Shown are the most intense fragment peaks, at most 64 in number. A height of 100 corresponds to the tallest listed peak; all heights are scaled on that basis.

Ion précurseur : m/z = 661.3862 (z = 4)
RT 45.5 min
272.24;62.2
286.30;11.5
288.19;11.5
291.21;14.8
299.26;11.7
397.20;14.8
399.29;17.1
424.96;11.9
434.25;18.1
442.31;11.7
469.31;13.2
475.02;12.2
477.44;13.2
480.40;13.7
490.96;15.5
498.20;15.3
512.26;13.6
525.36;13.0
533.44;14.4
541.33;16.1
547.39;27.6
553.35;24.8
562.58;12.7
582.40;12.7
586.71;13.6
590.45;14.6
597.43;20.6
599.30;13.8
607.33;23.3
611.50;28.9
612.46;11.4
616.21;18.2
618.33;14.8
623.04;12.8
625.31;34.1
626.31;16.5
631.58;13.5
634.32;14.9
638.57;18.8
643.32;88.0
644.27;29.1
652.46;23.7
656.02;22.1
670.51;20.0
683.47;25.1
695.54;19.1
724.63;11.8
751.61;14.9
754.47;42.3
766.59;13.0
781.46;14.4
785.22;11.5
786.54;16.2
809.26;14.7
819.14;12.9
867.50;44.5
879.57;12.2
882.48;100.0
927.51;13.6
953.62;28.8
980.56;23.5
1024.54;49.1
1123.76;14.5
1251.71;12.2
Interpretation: TALLAAAAALLLAGAVGAVAAPDAIVDPR
Match probability: 99%
Also possible: -
Modified residues: none | Monoisotopic mass: 2641.5167 Da | Intensity explained: 42% | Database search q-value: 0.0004
Peak assignments: 272.24 (y2+); 286.30 (b3+); 399.29 (b4+); 469.31 (y4-NH3+); 477.44 (y9++); 541.33 (b6+); 562.58 (y11++); 599.30 (y5+); 611.50 (b14++); 670.51 (y6+); 683.47 (b8+); 751.61 (b18-H2O++); 754.47 (b9+); 867.50 (b10+); 882.48 (y8+); 953.62 (y9+); 980.56 (b11+ or y21++); 1024.54 (y10+); 1123.76 (y11+); 1251.71 (y13+)

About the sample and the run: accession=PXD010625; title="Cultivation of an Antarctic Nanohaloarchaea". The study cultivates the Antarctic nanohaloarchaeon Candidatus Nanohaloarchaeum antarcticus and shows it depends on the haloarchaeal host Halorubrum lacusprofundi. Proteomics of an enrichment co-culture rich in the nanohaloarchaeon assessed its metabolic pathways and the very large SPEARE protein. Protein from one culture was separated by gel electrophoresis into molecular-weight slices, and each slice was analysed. The sample: run type: fraction series; organism: Candidatus Nanohaloarchaeum antarcticus with Halorubrum lacusprofundi (enrichment co-culture); material: cells (whole cell protein extract); extract: SDS-PAGE gel slice, in-gel trypsin digest; fraction: gel slice below 52 kDa. Protease for the digest: trypsin. The instrument in this experiment was Orbitrap Fusion Lumos. The fragment scans are low resolution (about ±0.5 m/z).